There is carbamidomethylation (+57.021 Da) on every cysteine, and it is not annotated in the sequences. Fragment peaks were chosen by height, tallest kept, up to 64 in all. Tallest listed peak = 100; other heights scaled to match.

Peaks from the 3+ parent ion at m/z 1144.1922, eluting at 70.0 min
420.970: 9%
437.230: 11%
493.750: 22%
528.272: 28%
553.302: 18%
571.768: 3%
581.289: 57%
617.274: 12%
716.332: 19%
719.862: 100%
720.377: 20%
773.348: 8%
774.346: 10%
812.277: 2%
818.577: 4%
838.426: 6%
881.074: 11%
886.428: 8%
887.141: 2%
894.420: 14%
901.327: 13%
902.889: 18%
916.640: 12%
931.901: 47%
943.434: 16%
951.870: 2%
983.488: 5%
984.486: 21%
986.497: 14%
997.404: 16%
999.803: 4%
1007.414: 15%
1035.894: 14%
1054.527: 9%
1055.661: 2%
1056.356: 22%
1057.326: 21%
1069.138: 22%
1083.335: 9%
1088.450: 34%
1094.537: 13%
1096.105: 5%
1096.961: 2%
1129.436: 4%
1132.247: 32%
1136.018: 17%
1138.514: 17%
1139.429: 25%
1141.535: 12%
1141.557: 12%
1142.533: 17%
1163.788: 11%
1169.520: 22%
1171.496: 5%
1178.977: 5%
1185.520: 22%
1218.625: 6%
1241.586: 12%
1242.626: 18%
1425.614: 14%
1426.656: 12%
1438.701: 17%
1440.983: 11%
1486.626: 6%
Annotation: y(6)+ 716.332, y(7)+ 773.348, y(8)+ 886.428, y(9)+ 983.488, y(10)+ 1054.527, y(11)+ 1141.557, y(14)+ 1438.701, y(14)++ 719.862, y(18)++ 943.434, y(27)++ 1425.614, b(6)+ 581.289, b(9)+ 894.420, b(11)+ 1094.537, b(12)+ 1241.586, parent-NH3+++ 1138.514
Putative IDs:
1. DSPAPLPESTVFSGCQMGMPTVSAPIGDPQSNR | probable, 90%
Formula: C144H228N40O51S3
Monoisotopic mass: 3429.5639 Da
Precursor mass error: -2.7 ppm
Explained intensity: 32%
Cleavages seen: 12 of 32
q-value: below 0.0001
Observed mass: 3429.555 Da
Order not fixed by the main ion series: D1-L6, P7-S9, T10-V11, S13-C15, Q16-M19, P20-V22, D28-R33

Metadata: The sample: organism: Macaca fascicularis; material: sperm. Enzymatic digestion was performed using trypsin. Instrument used: timsTOF Pro.